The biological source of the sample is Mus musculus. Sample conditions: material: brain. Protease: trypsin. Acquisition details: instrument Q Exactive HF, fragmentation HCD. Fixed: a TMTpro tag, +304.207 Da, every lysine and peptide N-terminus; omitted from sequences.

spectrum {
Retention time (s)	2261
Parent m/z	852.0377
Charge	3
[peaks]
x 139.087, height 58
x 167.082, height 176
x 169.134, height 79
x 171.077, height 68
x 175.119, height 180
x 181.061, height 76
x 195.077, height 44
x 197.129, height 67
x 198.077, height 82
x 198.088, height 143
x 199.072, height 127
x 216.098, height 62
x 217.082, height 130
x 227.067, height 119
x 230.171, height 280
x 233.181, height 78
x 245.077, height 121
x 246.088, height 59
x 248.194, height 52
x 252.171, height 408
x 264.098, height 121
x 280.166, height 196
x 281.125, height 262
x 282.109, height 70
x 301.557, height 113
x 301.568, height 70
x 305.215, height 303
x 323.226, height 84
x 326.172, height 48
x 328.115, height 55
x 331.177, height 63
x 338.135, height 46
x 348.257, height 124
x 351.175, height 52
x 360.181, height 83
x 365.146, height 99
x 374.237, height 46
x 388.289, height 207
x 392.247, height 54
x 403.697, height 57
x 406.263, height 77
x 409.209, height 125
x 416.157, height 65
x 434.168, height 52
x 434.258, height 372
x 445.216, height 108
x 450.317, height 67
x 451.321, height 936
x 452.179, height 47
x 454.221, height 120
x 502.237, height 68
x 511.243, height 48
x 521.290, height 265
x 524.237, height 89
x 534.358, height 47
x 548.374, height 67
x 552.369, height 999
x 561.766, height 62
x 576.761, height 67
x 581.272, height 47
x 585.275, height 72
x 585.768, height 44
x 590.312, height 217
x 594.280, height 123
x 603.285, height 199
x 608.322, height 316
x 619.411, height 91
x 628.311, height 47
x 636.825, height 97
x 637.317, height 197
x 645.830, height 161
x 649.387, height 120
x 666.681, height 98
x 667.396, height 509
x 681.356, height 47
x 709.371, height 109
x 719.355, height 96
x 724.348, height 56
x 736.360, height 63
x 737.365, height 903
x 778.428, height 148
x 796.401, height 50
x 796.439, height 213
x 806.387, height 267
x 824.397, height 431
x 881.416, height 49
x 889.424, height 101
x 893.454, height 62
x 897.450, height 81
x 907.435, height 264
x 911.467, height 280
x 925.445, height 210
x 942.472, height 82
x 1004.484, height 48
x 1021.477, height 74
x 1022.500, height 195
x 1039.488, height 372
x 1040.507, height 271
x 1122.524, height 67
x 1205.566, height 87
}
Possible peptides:
#1 ESSESTNT(ph)T(ph)IEDEDTK (prob. 75%)
#2 ESSEST(ph)NTT(ph)IEDEDTK (prob. 15%)
#3 ESSES(ph)TNTT(ph)IEDEDTK (prob. 10%)
Positional isomers that this scan does not fully resolve.
What each peak is (best match): 451.321 y1 | 552.369 y2 | 667.396 y3 | 796.439 y4 | 911.467 y5 | 1040.507 y6 | 434.258 b1 | 521.290 b2 | 608.322 b3 | 737.365 b4 | 824.397 b5 | 925.445 b6 | 1039.488 b7 | 534.358 y2-H2O | 649.387 y3-H2O | 778.428 y4-H2O | 893.454 y5-H2O | 1022.500 y6-H2O | 590.312 b3-H2O | 719.355 b4-H2O | 806.387 b5-H2O | 907.435 b6-H2O | 1021.477 b7-H2O | 1122.524 b8-H3PO4 | 406.263 a1 | 709.371 a4 | 796.401 a5 | 897.450 a6 | 198.088 internal-TN-H2O | 199.072 internal-SE-H2O | 216.098 internal-TN | 217.082 internal-SE | 227.067 internal-ED-H2O | 245.077 internal-ED | 305.215 intact tag